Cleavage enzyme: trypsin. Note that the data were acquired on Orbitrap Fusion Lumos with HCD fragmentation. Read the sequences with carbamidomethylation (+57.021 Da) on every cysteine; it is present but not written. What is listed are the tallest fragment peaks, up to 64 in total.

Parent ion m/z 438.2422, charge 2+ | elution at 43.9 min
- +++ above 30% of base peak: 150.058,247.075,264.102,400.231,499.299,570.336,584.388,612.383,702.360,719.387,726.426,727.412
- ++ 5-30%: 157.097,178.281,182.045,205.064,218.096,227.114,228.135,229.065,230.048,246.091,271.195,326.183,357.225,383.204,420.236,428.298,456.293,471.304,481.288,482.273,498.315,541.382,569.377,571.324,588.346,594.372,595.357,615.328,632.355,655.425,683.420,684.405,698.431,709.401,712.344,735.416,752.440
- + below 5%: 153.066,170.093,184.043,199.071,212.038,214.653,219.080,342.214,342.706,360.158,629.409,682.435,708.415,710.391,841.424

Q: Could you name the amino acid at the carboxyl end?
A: That is methionine (M).

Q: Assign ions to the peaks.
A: 150.058 [y(1)], 157.097 [b(1)], 228.135 [int. IN], 246.091 [y(2)-H2O], 247.075 [y(2)-NH3], 264.102 [y(2)], 360.158 [y(3)-NH3], 383.204 [b(3)-NH3], 400.231 [b(3)], 456.293 [int. SRVI], 471.304 [a(4)], 481.288 [b(4)-H2O], 482.273 [b(4)-NH3], 499.299 [b(4)], 584.388 [a(5)], 594.372 [b(5)-H2O], 595.357 [b(5)-NH3], 612.383 [b(5)], 615.328 [y(5)-NH3], 632.355 [y(5)], 698.431 [a(6)], 702.360 [y(6)-NH3], 708.415 [b(6)-H2O], 709.401 [b(6)-NH3], 719.387 [y(6)], 726.426 [b(6)]

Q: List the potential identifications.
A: [+43.0058]-LSRVINM (prob. 90%)

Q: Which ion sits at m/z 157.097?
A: Peak at m/z 157.097, assigned b(1): the first residue (L), charge 1+.